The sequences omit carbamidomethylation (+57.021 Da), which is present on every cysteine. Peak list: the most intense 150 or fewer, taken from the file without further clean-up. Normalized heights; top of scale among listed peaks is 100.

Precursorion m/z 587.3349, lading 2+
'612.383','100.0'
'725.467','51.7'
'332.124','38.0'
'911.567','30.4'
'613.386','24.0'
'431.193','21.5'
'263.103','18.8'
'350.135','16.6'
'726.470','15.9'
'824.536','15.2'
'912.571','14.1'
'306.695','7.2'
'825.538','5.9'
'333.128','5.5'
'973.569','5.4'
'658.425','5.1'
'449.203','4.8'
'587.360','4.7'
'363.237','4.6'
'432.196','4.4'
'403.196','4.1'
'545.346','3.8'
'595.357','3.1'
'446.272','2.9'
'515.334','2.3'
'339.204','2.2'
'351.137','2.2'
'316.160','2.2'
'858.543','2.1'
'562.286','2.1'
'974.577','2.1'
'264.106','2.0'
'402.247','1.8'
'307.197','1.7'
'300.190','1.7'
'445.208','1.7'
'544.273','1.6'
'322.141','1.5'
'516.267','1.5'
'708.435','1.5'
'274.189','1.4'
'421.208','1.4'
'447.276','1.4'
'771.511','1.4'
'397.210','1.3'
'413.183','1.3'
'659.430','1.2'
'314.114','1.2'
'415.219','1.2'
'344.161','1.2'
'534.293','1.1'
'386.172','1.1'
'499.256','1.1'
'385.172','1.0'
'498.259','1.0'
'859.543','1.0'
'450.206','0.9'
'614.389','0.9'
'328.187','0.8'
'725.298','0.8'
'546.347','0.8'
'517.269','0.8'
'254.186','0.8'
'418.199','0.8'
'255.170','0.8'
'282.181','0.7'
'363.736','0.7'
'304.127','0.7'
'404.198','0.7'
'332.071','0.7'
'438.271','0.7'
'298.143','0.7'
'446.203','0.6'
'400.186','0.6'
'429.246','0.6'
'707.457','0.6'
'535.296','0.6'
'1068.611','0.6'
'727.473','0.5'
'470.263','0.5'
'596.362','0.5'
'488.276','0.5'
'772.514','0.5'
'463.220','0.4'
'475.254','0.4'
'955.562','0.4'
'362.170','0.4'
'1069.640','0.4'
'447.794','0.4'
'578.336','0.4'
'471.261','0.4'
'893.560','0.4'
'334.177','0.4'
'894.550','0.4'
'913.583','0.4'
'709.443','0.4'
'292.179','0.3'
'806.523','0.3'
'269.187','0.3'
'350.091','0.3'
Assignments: 274.189 y2 | 402.247 y3 | 515.334 y4 | 612.383 y5 | 306.695 y5^2+ | 725.467 y6 | 363.237 y6^2+ | 824.536 y7 | 911.567 y8 | 263.103 b2 | 350.135 b3 | 449.203 b4 | 562.286 b5 | 595.357 y5-17 | 708.435 y6-17 | 893.560 y8-18 | 332.124 b3-18 | 431.193 b4-18 | 544.273 b5-18 | 322.141 a3 | 421.208 a4 | 534.293 a5 | 578.336 precursor-18^2+ | 282.181 SVL-18 internal | 300.190 SVL internal | 334.177 FSV internal | 339.204 PLQ internal | 438.271 PLQV internal | 264.106 b2 M+1 | 307.197 y5^2+ M+1 | 333.128 b3-18 M+1 | 351.137 b3 M+1 | 363.736 y6^2+ M+1 | 432.196 b4-18 M+1 | 450.206 b4 M+1 | 535.296 a5 M+1 | 596.362 y5-17 M+1 | 613.386 y5 M+1 | 614.389 y5 M+2 | 709.443 y6-17 M+1 | 726.470 y6 M+1 | 727.473 y6 M+2 | 825.538 y7 M+1 | 912.571 y8 M+1
Best hit: DFSVLPLQVR (0.99)
PTMs: none | Calculated mass: 1172.6554 Da | Precursor error: -0.1 ppm | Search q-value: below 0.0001 | Protein match: General secretion pathway protein E, N-terminal domain protein (MXAN_4667, Q1D3E0) | Taxon: Myxococcus xanthus | Observed mass: 1172.655 Da | Stretches of unproven order: D1-F2, V9-R10
Probable second peptide in the scan: SLDSLLVGTLR (2+), giving 446.272 y4 | 516.267 b5 | 658.425 y6 | 771.511 y7 | 858.543 y8 | 973.569 y9

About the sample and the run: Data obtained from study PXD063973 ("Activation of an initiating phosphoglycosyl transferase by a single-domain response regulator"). Sample species: Myxococcus xanthus DK 1622. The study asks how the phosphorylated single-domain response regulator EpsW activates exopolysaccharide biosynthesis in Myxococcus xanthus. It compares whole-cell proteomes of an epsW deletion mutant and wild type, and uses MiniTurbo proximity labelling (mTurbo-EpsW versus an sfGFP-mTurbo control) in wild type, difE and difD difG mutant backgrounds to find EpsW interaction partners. Sample details: strain: DK1622 background; material: cells. The proteins had been digested by trypsin. The mass spectrometer used was Orbitrap Exploris 480, with HCD as the fragmentation method.